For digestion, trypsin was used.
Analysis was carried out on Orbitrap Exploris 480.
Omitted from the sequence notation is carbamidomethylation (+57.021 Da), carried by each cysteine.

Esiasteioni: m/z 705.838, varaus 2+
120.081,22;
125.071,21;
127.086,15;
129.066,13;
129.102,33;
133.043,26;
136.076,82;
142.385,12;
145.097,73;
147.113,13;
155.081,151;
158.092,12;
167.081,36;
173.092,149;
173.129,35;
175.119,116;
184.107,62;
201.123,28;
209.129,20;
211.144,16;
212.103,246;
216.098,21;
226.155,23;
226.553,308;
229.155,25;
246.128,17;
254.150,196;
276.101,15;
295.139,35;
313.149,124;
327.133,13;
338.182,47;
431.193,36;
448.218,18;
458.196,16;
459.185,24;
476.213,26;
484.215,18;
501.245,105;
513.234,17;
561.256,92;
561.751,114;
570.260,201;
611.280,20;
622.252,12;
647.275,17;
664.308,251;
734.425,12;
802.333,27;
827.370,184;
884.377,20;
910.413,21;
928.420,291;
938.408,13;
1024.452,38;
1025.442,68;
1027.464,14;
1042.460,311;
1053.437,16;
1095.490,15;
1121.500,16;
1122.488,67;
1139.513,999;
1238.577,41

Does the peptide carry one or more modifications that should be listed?
No reportable modification.

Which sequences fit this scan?
ATVPNTYYYYR - 0.99

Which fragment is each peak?
1139.513 y8, 1042.460 y7, 928.420 y6, 664.308 y4, 212.103 internal PN, 570.260 y8(2+), 254.150 b3-18, 827.370 y5, 155.081 b2-18, 173.092 b2, 313.149 internal PNT, 175.119 y1, 561.751 y8-17(2+), 501.245 y3, 561.256 y8-18(2+), 136.076 Imm-Y, 145.097 a2, 1025.442 y7-17, 1122.488 y8-17, 184.107 internal PN-28, 338.182 y2, 1238.577 y9, 1024.452 y7-18, 173.129 internal TV-28, 295.139 internal PNT-18, 201.123 internal TV, 476.213 internal PNTY, 216.098 internal NT, 611.280 y9-17(2+), 484.215 y3-17, 647.275 y4-17, 1121.500 y8-18, 327.133 internal YY, 158.092 y1-17

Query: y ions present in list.
y1, y2, y3, y4, y5, y6, y7, y8 and y9.

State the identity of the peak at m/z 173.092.
m/z: 173.092 | Ion: b2 | Description: the first 2 residues (AT), charge 1+

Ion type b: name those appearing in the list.
b2.

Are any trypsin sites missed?
No missed cleavages.